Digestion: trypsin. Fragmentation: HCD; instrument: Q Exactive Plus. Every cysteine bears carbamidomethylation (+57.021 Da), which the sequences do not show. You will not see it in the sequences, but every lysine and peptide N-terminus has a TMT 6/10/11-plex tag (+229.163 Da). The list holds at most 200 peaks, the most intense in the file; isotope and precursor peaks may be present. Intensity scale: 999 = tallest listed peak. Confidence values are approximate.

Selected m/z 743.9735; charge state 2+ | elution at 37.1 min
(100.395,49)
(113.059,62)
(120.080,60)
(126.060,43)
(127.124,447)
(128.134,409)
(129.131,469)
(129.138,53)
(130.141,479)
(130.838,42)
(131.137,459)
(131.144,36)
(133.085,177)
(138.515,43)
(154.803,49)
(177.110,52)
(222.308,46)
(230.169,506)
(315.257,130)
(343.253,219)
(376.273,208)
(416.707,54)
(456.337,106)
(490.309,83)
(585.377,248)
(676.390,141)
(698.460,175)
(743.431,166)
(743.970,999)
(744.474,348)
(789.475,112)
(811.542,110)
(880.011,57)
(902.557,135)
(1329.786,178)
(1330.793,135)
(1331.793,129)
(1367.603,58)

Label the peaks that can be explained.
376.273 [y1 +K], 490.309 [y2 +N], 676.390 [y3 +W], 789.475 [y4 +L], 902.557 [y5 +L], 343.253 [b1 +L], 456.337 [b2 +L], 585.377 [b3 +E], 698.460 [b4 +L], 811.542 [b5 +L], 315.257 [a1], 743.970 [parent(2+)], 230.169 [tag ion], 127.124 [reporter ion], 128.134 [reporter ion], 129.131 [reporter ion], 129.138 [reporter ion], 130.141 [reporter ion], 131.137 [reporter ion], 131.144 [reporter ion], 744.474 [parent(2+) 13C]

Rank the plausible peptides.
LLELLWNK
P(correct): 0.99

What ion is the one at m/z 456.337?
That's b2 at m/z 456.337, in other words the first 2 residues (LL), charge 1+.